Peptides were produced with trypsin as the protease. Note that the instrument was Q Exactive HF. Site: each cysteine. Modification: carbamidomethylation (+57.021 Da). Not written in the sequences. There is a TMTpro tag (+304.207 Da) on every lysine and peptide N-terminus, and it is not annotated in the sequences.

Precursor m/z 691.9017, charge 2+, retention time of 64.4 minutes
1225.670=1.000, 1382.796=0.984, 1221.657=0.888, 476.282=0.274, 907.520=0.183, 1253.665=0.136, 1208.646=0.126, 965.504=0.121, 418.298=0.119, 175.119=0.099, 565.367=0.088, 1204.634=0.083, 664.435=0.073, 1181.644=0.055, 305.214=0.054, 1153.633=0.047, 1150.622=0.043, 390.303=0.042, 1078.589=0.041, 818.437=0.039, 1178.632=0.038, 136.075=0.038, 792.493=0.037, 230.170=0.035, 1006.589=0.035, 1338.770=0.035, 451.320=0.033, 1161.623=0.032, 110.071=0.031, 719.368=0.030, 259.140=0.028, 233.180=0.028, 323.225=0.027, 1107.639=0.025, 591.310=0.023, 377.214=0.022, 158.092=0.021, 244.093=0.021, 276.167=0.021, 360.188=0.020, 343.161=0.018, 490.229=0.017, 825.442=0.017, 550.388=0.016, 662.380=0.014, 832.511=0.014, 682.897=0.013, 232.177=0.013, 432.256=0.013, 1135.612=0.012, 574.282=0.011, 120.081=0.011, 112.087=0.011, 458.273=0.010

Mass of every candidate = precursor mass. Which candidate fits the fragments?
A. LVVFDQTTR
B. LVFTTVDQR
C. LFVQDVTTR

LFVQDVTTR, listed as C.

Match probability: 0.99
Matched peaks: 112.09: imm R-NH3, 120.08: imm F, 158.09: y1-NH3, 175.12: y1, 259.14: y2-NH3, 276.17: y2, 305.21: whole tag, 343.16: VQD internal, 360.19: y6++, 377.21: y3, 390.30: a1, 418.30: b1, 458.27: y4-H2O, 476.28: y4, 490.23: FVQD internal, 565.37: b2, 574.28: y5-NH3, 591.31: y5, 664.44: b3, 682.90: prec-H2O++, 719.37: y6, 792.49: b4, 818.44: y7, 907.52: b5, 965.50: y8, 1006.59: b6, 1107.64: b7, 1382.80: prec